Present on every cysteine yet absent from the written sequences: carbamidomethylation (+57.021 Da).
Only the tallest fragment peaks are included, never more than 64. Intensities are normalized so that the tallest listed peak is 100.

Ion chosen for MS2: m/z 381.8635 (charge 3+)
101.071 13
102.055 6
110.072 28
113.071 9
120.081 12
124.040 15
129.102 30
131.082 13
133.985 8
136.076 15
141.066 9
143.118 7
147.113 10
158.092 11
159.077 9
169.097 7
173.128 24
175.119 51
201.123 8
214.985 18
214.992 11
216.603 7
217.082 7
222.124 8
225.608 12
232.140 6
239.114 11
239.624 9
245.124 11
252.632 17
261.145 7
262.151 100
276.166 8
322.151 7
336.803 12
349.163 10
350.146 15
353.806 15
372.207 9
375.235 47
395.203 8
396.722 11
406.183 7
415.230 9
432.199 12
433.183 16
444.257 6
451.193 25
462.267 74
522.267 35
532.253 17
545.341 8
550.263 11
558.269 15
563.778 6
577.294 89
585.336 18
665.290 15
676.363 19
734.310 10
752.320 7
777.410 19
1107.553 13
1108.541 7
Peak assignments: 175.119 y1 +R, 262.151 y2 +S, 375.235 y3 +L, 462.267 y4 +S, 577.294 y5 +D, 676.363 y6 +V, 777.410 y7 +T, 158.092 y1-NH3, 245.124 y2-NH3, 444.257 y4-H2O, 349.163 b3-H2O, 350.146 b3-NH3, 451.193 b4-NH3, 225.608 b4-H2O++, 550.263 b5-NH3, 665.290 b6-NH3, 752.320 b7-NH3, 101.071 a1, 173.128 TV-CO internal, 201.123 TV internal, 239.114 TH internal, 110.072 immonium H
Candidate: QTHTVDSLSR
Certainty: 99%
Elemental formula: C46H78N16O18 | Calculated monoisotopic mass: 1142.5680 Da | Mass error: +0.6 ppm | Matched intensity: 56% | Cleavages seen: 7 of 9 | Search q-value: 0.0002 | Species: Homo sapiens | Neutral mass: 1142.569 Da | Order taken from the database: Q1-H3

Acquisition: Material from Homo sapiens was analysed. Sample details: strain: HEK293; material: cell lysate pull-down (bound fraction); extract: nanotrap immunoprecipitation. Digestion enzyme: trypsin. Instrument | Q Exactive HF. Where isotope peaks gave a fragment's charge, it was converted to its singly charged m/z.